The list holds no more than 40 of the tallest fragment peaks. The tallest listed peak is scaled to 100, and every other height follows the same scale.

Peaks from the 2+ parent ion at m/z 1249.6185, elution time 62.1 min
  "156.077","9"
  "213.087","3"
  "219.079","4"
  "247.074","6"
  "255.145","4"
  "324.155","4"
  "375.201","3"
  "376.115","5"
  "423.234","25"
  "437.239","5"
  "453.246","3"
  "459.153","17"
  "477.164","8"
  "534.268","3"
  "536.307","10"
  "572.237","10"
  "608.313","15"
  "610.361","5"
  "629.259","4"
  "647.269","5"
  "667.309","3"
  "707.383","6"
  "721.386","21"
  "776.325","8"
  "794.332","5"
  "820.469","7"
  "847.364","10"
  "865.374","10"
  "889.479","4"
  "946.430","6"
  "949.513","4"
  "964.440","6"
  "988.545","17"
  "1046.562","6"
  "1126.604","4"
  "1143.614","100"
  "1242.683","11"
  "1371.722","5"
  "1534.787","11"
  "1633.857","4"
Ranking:
1) DMETIGFAVYEVPPELVGQPAVH (99%)
Modifications: none | Backbone bonds with an ion: 18 of 22 | Source protein: Calpain-1 catalytic subunit (CAPN1, P07384) | Residues: 437-459 | Measured neutral mass: 2497.222 Da
Labelled peaks:
  "156.077","9" = y1
  "213.087","3" = ?
  "219.079","4" = a2
  "247.074","6" = b2
  "255.145","4" = y2
  "324.155","4" = internal-PPE
  "375.201","3" = internal-GFAV
  "376.115","5" = b3
  "423.234","25" = y4
  "437.239","5" = internal-PPEL
  "453.246","3" = ?
  "459.153","17" = b4-H2O
  "477.164","8" = b4
  "534.268","3" = y5-NH3
  "536.307","10" = internal-PPELV
  "572.237","10" = b5-H2O
  "608.313","15" = y6
  "610.361","5" = ?
  "629.259","4" = b6-H2O
  "647.269","5" = b6
  "667.309","3" = ?
  "707.383","6" = y7
  "721.386","21" = ?
  "776.325","8" = b7-H2O
  "794.332","5" = b7
  "820.469","7" = y8
  "847.364","10" = b8-H2O
  "865.374","10" = b8
  "889.479","4" = ?
  "946.430","6" = b9-H2O
  "949.513","4" = y9
  "964.440","6" = b9
  "988.545","17" = ?
  "1046.562","6" = y10
  "1126.604","4" = ?
  "1143.614","100" = y11
  "1242.683","11" = y12
  "1371.722","5" = y13
  "1534.787","11" = y14
  "1633.857","4" = y15

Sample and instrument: Sample origin: Homo sapiens. The fragmentation method was HCD.